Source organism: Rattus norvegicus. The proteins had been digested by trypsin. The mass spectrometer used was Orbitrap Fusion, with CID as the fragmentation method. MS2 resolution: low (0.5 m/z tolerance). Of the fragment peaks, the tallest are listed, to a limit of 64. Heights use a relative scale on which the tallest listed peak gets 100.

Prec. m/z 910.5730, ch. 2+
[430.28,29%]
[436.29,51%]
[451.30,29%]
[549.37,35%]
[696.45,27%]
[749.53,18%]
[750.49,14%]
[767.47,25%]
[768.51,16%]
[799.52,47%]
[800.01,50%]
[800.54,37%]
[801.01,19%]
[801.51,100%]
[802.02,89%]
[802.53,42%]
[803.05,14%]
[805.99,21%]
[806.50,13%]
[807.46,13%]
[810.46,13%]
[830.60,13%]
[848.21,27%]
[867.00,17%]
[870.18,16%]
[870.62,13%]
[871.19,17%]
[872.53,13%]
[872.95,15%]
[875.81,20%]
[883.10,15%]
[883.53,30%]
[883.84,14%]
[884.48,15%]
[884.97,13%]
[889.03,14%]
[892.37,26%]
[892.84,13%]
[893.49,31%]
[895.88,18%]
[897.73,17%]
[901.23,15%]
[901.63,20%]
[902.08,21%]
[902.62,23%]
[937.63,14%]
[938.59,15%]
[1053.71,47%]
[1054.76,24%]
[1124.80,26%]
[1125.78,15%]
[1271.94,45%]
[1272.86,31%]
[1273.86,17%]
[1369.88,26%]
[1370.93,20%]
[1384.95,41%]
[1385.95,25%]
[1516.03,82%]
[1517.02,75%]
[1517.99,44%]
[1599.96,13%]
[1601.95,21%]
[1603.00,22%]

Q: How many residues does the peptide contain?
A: Residue count: 8.

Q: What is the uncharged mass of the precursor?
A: The calculation (m/z − 1.00728) × 2 returns 1819.131 Da.

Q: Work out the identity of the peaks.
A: y1 +K[iTRAQ8plex] 451.30, y2 +K[iTRAQ8plex] 883.53, y4 +GI 1053.71, y5 +A 1124.80, y6 +F 1271.94, y7 +I 1384.95, b1 +[iTRAQ8plex]-M 436.29, b2 +I 549.37, b3 +F 696.45, b4 +A 767.47, b6 +GI 937.63, b7 +K[iTRAQ8plex] 1369.88, b4-H2O 749.53, b5-H2O 806.50, parent-H2O²⁺ 901.63, b4 isotope 768.51, y4 isotope 1054.76, y5 isotope 1125.78, y6 isotope 1272.86, b7 isotope 1370.93, y7 isotope 1385.95

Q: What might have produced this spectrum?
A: [iTRAQ8plex]-MIFAGIK[iTRAQ8plex]K[iTRAQ8plex], probability 0.98

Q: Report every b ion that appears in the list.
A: b1, b2, b3, b4, b6 and b7.